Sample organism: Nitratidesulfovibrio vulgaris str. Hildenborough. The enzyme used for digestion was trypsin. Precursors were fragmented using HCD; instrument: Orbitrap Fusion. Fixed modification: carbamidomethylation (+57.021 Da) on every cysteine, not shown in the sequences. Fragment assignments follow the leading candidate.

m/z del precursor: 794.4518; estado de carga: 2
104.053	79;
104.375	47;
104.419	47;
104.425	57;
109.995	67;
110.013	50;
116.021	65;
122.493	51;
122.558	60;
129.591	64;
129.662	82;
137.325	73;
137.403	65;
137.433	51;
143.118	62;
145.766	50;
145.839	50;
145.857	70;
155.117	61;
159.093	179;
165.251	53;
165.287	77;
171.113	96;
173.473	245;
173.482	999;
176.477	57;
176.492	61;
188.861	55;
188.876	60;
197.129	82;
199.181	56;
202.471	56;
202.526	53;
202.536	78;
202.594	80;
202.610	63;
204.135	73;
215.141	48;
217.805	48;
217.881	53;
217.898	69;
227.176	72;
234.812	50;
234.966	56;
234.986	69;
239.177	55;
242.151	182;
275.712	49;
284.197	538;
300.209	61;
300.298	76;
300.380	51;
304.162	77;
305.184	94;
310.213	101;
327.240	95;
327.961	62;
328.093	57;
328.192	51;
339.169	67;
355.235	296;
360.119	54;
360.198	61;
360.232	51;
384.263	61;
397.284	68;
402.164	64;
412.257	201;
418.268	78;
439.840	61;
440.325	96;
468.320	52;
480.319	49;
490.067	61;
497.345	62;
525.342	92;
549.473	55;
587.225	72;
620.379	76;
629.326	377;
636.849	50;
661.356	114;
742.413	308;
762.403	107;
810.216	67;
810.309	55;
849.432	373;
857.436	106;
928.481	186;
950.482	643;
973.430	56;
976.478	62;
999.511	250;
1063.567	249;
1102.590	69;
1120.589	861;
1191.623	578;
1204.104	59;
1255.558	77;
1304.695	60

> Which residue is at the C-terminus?
K, lysine.

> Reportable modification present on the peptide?
Negative.

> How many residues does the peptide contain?
17 residues in total.

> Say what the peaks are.
143.118 is a2 | 171.113 is b2 | 204.135 is y2 | 242.151 is internal LAG | 284.197 is b3 | 305.184 is y3 | 355.235 is internal ILAG | 397.284 is b4 | 418.268 is y4 | 440.325 is a5 | 468.320 is b5 | 497.345 is a6 | 525.342 is b6 | 661.356 is y7 | 762.403 is y8 | 849.432 is y9 | 950.482 is y10 | 1063.567 is y11 | 1120.589 is y12 | 1191.623 is y13

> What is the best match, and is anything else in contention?
GIILAGLTSTGADLTGK - 0.99
Looks chimeric with: AAMPLPGCGDVWQAADIPVEER (3+), giving 304.162 is y2 | 629.326 is y5 | 742.413 is y6 | 857.436 is y7 | 928.481 is y8 | 999.511 is y9 | 1255.558 is b12